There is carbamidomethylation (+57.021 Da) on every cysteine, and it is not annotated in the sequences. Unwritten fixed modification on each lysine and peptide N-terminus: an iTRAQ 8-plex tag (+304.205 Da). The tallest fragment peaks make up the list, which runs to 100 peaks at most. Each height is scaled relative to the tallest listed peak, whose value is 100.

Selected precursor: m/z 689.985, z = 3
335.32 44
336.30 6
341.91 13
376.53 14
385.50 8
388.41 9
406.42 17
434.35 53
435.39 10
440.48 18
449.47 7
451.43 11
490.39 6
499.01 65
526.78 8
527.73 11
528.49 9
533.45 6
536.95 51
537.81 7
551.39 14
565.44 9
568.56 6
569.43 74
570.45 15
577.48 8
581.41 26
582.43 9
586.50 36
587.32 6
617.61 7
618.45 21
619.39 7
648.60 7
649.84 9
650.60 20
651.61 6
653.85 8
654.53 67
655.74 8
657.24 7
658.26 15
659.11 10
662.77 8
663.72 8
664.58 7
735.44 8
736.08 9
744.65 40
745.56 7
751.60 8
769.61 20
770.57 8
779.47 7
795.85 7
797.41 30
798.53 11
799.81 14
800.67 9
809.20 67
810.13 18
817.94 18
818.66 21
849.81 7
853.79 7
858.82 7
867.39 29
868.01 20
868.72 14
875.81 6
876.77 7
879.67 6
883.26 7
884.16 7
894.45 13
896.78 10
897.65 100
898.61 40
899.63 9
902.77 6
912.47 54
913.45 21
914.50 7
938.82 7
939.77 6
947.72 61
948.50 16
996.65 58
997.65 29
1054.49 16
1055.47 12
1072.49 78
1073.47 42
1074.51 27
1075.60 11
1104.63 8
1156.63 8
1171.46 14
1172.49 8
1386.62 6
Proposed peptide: TYISQVCDDTM[+15.9949]VCR, 99%
PTMs: oxidation on M11 | Elemental formula: C77[13C]7H138N23[15N]O30S3 | Calculated mass: 2066.9378 Da | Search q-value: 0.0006
Peak assignments: b(5) at 897.65; y(8) at 1072.49; b(2) at 569.43; a(3) at 654.53; b(11)-H2O^2 at 809.20; b(6)^2 at 499.01; b(13)^2 at 947.72; b(6) at 996.65; y(7) at 912.47; y(3) at 434.35; y(8)^2 at 536.95; y(2) at 335.32; y(8)+i at 1073.47; b(10)^2 at 744.65; b(5)+i at 898.61; y(9)^2 at 586.50; y(6) at 797.41; b(12)^2 at 867.39; b(6)+i at 997.65; y(4) at 581.41; y(7)+i at 913.45; b(4) at 769.61; y(10)^2 at 650.60; b(11)^2 at 817.94; b(1) at 406.42; y(8)-H2O at 1054.49; b(2)+i at 570.45; b(2)-H2O at 551.39; y(9) at 1171.46; y(5)^2 or b(3)^2 at 341.91; y(7)-H2O at 894.45; y(8)-H2O+i at 1055.47; y(6)+i at 798.53; y(3)+i at 435.39; y(4)+i at 582.43; y(9)+i at 1172.49; b(7) at 1156.63; b(4)-H2O at 751.60; b(10)-H2O^2 at 735.44; y(9)-H2O^2 at 577.48; b(4)+i at 770.57; y(6)-H2O at 779.47; b(5)-H2O at 879.67; y(11) at 1386.62

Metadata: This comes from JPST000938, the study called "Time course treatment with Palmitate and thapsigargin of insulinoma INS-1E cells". The sample material stems from Rattus rattus. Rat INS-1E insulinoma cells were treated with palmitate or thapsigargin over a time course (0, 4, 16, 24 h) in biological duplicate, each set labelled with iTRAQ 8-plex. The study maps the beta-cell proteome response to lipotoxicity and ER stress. Recorded for this sample: material: INS-1E insulinoma cells; strain: INS-1E. The digestion used trypsin. Mass spectrometer: LTQ Orbitrap Velos. Fragmentation method: CID. Fragment m/z values are accurate only to about 0.5.